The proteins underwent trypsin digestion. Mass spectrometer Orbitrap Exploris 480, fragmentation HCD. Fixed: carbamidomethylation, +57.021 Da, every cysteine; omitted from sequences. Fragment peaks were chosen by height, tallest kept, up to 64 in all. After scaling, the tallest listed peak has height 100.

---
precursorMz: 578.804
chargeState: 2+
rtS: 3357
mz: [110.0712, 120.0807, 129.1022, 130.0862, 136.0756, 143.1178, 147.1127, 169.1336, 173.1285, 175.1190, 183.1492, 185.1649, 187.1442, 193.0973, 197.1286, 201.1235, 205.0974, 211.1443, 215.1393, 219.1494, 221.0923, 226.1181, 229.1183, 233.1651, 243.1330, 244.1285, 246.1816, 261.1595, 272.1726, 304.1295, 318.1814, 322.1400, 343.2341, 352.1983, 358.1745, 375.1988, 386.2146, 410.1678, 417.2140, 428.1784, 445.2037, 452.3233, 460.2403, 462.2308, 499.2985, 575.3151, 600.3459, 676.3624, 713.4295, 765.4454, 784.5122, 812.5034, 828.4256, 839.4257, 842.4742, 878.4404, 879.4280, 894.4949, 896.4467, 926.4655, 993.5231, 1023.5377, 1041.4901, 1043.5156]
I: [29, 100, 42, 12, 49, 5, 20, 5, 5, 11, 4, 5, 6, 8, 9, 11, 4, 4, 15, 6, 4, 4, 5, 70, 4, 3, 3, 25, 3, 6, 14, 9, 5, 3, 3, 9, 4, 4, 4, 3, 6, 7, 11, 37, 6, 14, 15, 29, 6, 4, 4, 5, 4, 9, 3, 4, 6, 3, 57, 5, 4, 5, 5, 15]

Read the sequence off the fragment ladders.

For the precursor at m/z 578.804 in charge state 2+, the neutral mass is 1155.593 Da.

For the y series, read from the C-terminus and start from water plus a proton (19.018):
y1 147.1127: +128.0949 = K
y3 375.1988: +228.0861 = a gap consistent with M + P, or N + N
y4 462.2308: +87.0320 = S
y5 575.3151: +113.0843 = L/I
y6 676.3624: +101.0473 = T
y7 839.4257: +163.0633 = Y
y9 1043.5156: +204.0899 = a gap consistent with F + G
Gap from the last y ion to MH+: 113.09 = L/I

In the b series, reading runs from the N-terminus and begins at a proton (1.007):
b2 261.1595: +260.1522 = a gap consistent with F + L/I
b3 318.1814: +57.0219 = G
b ion 896.4467: +578.2653 = a gap that this step does not resolve
What is left from the last b ion to MH+ less water: 242.14 = a gap consistent with E + L/I, or K + N

Joining the ladders at b 261.1595 and y 1043.5156: 147.07 = F
Joining the ladders at b 896.4467 and y 375.1988: 114.04 = N
Joining the ladders at b 896.4467 and y 147.1127: 114.05 = N

Match = LFGYTISNNK, mass (calc.) = 1155.592 Da. The ladders do not distinguish L from I.

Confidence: confident, 99%
Ions assigned:
  120.0807 imm(F)
  233.1651 a2
  896.4467 b8
  136.0756 imm(Y)
  129.1022 y1-H2O
  462.2308 y4
  676.3624 y6
  261.1595 b2
  147.1127 y1
  1043.5156 y9
  215.1393 internal TI
  575.3151 y5
  318.1814 b3
  130.0862 y1-NH3
  201.1235 internal IS
  375.1988 y3
  839.4257 y7
  197.1286 internal TI-H2O
  322.1400 internal GYT
  193.0973 internal GY-CO
  879.4280 b8-NH3
  187.1442 internal TI-CO
  445.2037 y4-NH3
  304.1295 internal GYT-H2O
  173.1285 internal IS-CO
  221.0923 internal GY
  878.4404 b8-H2O
  205.0974 internal FG
  358.1745 y3-NH3
  244.1285 y2-NH3